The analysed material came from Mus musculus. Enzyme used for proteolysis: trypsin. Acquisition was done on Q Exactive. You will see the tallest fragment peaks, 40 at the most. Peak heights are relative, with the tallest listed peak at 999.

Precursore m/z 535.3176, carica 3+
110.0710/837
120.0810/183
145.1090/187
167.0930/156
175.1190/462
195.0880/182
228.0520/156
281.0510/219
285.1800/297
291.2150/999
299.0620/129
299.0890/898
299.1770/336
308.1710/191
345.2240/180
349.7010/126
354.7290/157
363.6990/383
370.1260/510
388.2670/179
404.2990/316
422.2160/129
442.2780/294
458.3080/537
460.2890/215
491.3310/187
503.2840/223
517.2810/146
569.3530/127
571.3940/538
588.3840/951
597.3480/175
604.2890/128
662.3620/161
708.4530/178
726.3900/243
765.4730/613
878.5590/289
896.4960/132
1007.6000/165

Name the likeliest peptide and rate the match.
* [iTRAQ4plex]-TLTHEIGHILGLR 0.99

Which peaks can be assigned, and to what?
110.0710 -> imm H | 145.1090 -> intact tag | 167.0930 -> int(GH-CO) | 175.1190 -> y1 | 195.0880 -> int(GH) | 299.1770 -> b4++ | 308.1710 -> int(IGH) | 345.2240 -> y3 | 354.7290 -> y6++ | 363.6990 -> b5++ | 442.2780 -> b3-H2O | 458.3080 -> y4 | 460.2890 -> b3 | 517.2810 -> b8++ | 569.3530 -> a4 | 571.3940 -> y5 | 597.3480 -> b4 | 708.4530 -> y6 | 726.3900 -> b5 | 765.4730 -> y7 | 878.5590 -> y8 | 896.4960 -> b7 | 1007.6000 -> y9

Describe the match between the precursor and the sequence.
The calculated m/z comes out at 535.3182, for an error of -1.1 ppm.